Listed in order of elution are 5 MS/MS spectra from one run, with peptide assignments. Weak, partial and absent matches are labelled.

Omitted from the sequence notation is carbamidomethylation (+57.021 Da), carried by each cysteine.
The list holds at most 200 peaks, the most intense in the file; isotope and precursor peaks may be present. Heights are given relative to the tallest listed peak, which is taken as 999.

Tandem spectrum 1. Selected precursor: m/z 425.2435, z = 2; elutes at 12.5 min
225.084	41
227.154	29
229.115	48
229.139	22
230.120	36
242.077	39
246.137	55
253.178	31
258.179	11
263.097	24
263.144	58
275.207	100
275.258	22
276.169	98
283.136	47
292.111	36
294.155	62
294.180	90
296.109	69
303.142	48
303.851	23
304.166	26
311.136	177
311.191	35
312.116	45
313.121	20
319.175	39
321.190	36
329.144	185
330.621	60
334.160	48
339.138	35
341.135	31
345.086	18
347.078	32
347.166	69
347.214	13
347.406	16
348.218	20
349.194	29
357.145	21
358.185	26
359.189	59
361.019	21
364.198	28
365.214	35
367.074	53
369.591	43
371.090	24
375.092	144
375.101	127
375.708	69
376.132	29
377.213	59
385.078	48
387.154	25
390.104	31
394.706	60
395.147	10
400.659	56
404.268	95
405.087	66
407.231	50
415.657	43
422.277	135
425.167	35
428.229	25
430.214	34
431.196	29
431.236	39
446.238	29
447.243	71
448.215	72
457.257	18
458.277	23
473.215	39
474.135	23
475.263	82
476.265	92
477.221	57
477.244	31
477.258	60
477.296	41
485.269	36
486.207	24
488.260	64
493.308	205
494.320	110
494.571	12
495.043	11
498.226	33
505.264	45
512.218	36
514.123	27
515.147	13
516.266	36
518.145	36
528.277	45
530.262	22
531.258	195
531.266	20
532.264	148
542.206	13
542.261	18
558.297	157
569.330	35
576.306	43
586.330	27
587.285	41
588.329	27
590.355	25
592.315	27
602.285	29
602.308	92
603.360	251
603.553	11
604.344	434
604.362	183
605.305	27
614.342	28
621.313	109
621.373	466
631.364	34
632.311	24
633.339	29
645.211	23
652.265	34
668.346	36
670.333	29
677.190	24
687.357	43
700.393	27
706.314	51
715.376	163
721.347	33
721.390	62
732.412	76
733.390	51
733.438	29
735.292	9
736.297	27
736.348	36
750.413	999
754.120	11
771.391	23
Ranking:
- VEQAFKK [confident]
Mods: none
Fragment matches:
y2 +KK: 275.207
y3 +F: 422.277
y4 +A: 493.308
y5 +Q: 621.373
y5^2+: 311.191
y6 +E: 750.413
y6^2+: 375.708
b2 +VE: 229.115
y2-17: 258.179
y5-17: 604.344
y6-18: 732.412
y6-17: 733.390
internal EQA-18: 311.136
internal EQA: 329.144
internal QAFK: 475.263

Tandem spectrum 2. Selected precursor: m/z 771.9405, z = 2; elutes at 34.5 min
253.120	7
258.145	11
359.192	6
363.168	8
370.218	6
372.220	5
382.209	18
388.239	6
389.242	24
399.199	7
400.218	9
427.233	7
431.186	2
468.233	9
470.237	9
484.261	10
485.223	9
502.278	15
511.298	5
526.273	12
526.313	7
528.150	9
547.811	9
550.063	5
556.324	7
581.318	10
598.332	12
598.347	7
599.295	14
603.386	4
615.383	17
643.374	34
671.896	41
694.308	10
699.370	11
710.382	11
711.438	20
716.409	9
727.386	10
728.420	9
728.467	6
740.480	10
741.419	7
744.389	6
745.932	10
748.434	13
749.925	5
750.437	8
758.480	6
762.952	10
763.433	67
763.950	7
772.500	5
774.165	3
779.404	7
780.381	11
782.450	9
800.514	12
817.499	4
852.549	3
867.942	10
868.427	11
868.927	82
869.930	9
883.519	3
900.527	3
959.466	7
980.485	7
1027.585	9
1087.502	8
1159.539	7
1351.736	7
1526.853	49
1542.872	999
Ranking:
- SLGTGNTLALLNGRR [possible]
Fragment matches:
y3 +GRR: 388.239
y4 +N: 502.278
y12^2+: 643.374
y14^2+ +LG: 728.420
b3 +SLG: 258.145
b4 +T: 359.192
b8: 744.389
y5-17: 598.332
y6-17: 711.438
y7-17: 782.450
b14-17: 1351.736
p-17^2+: 763.433
p: 1542.872

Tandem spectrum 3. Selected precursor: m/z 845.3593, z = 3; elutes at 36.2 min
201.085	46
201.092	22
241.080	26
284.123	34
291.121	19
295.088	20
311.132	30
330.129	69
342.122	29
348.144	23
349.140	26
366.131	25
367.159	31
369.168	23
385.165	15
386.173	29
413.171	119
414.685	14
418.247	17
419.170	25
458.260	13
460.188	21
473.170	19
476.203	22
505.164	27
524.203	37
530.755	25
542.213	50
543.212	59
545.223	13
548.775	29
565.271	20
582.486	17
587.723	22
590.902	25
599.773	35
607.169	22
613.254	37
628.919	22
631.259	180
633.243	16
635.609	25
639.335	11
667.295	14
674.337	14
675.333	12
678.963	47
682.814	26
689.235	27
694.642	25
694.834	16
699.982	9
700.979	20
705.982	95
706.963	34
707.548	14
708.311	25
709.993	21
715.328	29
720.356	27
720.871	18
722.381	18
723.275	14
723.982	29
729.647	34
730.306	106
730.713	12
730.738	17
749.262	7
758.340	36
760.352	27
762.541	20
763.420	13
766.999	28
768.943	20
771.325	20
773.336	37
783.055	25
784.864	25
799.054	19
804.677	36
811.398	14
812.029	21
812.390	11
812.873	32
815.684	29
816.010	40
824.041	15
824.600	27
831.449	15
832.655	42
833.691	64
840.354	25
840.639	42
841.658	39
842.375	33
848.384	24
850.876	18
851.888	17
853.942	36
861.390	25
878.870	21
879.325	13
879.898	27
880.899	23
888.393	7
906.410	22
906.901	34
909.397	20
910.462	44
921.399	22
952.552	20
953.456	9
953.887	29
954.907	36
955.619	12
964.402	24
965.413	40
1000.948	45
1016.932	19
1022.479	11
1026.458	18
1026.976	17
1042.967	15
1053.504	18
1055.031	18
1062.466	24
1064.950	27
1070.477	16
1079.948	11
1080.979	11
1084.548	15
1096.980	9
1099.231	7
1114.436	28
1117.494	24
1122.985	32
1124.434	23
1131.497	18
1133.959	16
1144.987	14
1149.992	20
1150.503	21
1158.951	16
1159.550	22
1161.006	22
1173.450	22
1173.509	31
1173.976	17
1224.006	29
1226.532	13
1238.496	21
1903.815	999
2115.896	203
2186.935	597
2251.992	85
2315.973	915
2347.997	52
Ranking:
- STTGEVVHVDAGFHMM[Oxidation]GMPDAEEA [likely]
- STTGEVVHVDAGFHMMGM[Oxidation]PDAEEA [unlikely]
- STTGEVVHVDAGFHM[Oxidation]MGMPDAEEA [unlikely]
Too few site-determining ions to place the modification firmly.
Fragment matches (best match):
y3 +EEA: 348.144
y4 +A: 419.170
y6 +PD: 631.259
y21^2+: 1122.985
y22^2+ +T: 1173.509
y23^2+ +T: 1224.006
b5: 476.203
b7 +VV: 674.337
b8 +H: 811.398
b9 +V: 910.462
b11^2+ +DA: 548.775
b15^2+: 784.864
b18 +M[Oxidation]GM: 1903.815
b19^2+ +P: 1000.948
b20 +D: 2115.896
b21 +A: 2186.935
b22 +E: 2315.973
y2-18: 201.085
y3-18: 330.129
y6-18: 613.254
b22-64: 2251.992
internal PDA: 284.123
internal PDAE: 413.171
internal PDAEE: 542.213

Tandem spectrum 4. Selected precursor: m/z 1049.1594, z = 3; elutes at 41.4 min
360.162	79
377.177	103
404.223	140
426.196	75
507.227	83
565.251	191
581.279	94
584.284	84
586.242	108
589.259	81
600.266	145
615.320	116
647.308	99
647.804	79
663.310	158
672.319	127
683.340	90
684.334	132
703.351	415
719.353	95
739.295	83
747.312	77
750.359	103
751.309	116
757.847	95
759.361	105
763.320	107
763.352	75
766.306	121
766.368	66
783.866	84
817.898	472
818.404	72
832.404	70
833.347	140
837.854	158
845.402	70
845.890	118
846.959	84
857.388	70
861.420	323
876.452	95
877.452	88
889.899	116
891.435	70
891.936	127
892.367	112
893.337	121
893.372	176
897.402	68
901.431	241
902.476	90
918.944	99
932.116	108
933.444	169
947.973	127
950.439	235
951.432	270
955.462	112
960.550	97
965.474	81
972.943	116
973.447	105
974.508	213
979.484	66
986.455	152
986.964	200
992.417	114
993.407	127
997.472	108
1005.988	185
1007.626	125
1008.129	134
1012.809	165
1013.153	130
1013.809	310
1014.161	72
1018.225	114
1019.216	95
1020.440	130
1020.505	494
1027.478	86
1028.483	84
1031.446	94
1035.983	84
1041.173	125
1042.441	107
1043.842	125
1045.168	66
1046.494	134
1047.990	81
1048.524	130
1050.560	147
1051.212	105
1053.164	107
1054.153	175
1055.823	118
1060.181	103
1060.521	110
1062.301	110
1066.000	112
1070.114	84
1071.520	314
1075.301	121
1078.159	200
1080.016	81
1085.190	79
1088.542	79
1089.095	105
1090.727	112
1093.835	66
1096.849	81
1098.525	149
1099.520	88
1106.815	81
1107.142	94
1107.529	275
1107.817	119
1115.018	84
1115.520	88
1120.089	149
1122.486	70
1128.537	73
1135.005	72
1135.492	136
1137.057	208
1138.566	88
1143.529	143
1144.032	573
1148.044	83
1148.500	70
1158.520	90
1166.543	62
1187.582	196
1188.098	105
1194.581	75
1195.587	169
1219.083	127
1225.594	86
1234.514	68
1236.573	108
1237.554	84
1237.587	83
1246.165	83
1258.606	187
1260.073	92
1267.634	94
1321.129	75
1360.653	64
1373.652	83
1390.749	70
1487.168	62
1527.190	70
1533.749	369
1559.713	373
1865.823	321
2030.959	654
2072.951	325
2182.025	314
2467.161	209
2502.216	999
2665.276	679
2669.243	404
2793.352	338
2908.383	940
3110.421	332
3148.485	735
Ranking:
- FDPFGDATVGQTGAFTPAYNNLGTNNAQTR [probable]
Mods: none
Fragment matches:
y3 +QTR: 404.223
y6 +NNA: 703.351
y8 +GT: 861.420
y9 +L: 974.508
y10 +N: 1088.542
y12^2+ +YN: 683.340
y14 +PA: 1533.749
y15^2+ +T: 817.898
y16^2+ +F: 891.435
y18^2+ +GA: 955.462
y19^2+ +T: 1005.988
y21^2+ +GQ: 1098.525
y22^2+ +V: 1148.044
y24 +AT: 2467.161
b3 +FDP: 360.162
b4 +F: 507.227
b9: 950.439
b11 +GQ: 1135.492
b12 +T: 1236.573
y10-17: 1071.520
y19-17^2+: 997.472
y24-17^2+: 1225.594
b8-18: 833.347
y15^2+ isotope: 818.404
y16^2+ isotope: 891.936

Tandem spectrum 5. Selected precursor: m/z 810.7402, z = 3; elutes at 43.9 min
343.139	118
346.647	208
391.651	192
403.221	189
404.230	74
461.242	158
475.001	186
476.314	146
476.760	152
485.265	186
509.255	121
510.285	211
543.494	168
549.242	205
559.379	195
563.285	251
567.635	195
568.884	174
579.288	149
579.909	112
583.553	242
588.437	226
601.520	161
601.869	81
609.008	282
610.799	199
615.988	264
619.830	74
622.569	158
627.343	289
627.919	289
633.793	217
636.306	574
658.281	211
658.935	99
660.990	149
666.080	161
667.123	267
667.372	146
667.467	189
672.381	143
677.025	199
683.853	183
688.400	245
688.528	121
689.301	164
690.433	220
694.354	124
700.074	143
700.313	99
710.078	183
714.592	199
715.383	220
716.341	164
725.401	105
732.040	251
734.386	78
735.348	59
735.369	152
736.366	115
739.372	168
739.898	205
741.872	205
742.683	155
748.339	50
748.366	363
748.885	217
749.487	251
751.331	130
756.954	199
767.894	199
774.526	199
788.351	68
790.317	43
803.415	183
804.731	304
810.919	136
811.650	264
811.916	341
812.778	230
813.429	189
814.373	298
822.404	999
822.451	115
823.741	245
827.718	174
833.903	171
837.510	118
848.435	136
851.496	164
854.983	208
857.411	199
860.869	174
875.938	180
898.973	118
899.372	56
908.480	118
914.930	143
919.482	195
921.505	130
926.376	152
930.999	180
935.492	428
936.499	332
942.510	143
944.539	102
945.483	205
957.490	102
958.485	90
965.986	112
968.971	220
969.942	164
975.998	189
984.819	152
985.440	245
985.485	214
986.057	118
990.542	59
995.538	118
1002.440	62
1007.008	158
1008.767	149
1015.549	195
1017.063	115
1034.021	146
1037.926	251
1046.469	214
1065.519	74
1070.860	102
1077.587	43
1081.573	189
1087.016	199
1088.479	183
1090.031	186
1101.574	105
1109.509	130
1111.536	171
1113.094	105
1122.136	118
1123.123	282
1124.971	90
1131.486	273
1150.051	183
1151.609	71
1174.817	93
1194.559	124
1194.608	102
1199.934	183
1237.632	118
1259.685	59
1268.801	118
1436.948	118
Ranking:
- MIGPHPTGGYILEELSVGMTAEK [probable]
Mods: none
Fragment matches:
y5: 579.288
y6 +G: 636.306
y7 +V: 735.369
y8 +S: 822.404
y9 +L: 935.492
b12: 1237.632
b13^2+ +E: 683.853
b14^2+ +E: 748.366
b16^2+ +LS: 848.435
b7-18: 716.341
b14-18^2+: 739.372
p-18^3+: 804.731
y7 isotope: 736.366
y9 isotope: 936.499

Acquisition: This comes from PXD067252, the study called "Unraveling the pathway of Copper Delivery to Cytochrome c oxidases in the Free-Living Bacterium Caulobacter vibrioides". Origin (species): Caulobacter vibrioides NA1000. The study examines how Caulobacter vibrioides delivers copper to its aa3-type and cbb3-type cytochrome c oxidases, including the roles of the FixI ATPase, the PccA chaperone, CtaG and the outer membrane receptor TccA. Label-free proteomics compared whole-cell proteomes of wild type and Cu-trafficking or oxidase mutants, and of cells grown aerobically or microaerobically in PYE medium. Peptides were produced with trypsin as the protease. Analysis was carried out on timsTOF Pro.